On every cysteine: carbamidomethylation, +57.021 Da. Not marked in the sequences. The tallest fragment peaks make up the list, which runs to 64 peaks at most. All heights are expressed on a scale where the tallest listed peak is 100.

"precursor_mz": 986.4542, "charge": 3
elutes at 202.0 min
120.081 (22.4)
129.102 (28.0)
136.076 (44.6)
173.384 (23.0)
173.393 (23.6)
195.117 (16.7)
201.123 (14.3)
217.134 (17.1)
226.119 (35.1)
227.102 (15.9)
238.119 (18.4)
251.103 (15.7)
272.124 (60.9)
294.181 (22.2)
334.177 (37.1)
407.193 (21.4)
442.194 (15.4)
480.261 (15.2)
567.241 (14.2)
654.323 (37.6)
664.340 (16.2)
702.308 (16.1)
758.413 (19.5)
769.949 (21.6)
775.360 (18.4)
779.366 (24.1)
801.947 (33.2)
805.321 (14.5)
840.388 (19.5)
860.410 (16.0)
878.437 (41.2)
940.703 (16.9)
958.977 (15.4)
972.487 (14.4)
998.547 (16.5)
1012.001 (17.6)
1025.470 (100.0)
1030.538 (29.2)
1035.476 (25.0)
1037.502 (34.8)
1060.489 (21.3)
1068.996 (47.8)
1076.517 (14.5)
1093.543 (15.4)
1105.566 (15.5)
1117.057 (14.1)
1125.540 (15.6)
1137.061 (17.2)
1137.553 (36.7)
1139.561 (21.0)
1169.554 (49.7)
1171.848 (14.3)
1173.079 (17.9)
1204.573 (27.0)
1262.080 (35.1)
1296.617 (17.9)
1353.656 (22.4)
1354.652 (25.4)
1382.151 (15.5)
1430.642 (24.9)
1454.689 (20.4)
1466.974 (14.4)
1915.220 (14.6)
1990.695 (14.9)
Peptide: VGDYDASLGTM[Oxidation]LLETGGTIGQADSSWFK with a sodium ion in place of a proton (+21.982 Da); the site is not settled, probability 0.40; else another sequence or form, probability 0.60
Observed mass: 2956.341 Da
Interpreted peaks:
294.181: y2+
480.261: y3+
654.323: y5+
840.388: y7+
1025.470: y9+
1296.617: y12+
1454.689: y14+
1068.996: y20++
1125.540: y21++
1204.573: y23++
1262.080: y24++
272.124: b3+
1060.489: y20-NH3++
1093.543: y21-CH4SO++
129.102: a2+
120.081: imm. F
136.076: imm. Y

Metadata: Sample details: organism: human gut microbiota; material: fecal microbes (stool). The proteins underwent trypsin digestion. For these measurements the instrument was Orbitrap Fusion and fragmentation was done by HCD.